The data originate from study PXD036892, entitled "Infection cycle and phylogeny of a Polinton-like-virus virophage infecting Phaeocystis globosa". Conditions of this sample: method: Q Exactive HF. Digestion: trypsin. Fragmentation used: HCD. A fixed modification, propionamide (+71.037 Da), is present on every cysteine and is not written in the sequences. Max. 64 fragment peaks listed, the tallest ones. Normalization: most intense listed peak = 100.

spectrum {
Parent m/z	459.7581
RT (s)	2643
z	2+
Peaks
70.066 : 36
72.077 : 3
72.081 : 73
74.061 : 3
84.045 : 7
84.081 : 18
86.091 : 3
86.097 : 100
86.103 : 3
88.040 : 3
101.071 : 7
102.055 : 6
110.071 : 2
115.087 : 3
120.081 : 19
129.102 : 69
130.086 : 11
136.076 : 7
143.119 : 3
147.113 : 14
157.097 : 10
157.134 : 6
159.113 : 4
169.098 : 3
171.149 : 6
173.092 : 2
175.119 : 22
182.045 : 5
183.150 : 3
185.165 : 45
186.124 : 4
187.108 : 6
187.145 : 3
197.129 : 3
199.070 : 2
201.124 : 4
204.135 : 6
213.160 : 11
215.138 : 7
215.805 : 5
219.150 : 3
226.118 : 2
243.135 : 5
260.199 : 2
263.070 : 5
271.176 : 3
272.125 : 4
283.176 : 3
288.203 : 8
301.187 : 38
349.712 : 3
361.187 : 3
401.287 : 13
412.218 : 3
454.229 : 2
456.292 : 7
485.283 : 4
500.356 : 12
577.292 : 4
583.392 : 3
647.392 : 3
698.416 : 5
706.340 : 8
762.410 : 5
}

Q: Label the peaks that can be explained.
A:
175.119  y(1) +R
288.203  y(2) +I
401.287  y(3) +I
500.356  y(4) +V
647.392  y(5) +M[+15.9949]
157.097  b(2) +GV
272.125  b(3) +D
271.176  y(2)-NH3
583.392  y(5)-CH4SO
698.416  y(6)-CH4SO
454.229  b(5)-CH4SO
129.102  a(2)
185.165  VI-CO internal
213.160  VI internal
263.070  DM[+15.9949] internal
72.081  imm(V)
86.097  imm(L/I)
88.040  imm(D)

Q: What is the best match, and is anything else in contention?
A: GVDM[+15.9949]VIIR [99%]

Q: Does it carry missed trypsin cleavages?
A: No missed cleavages.

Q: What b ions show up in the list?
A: b2 and b3.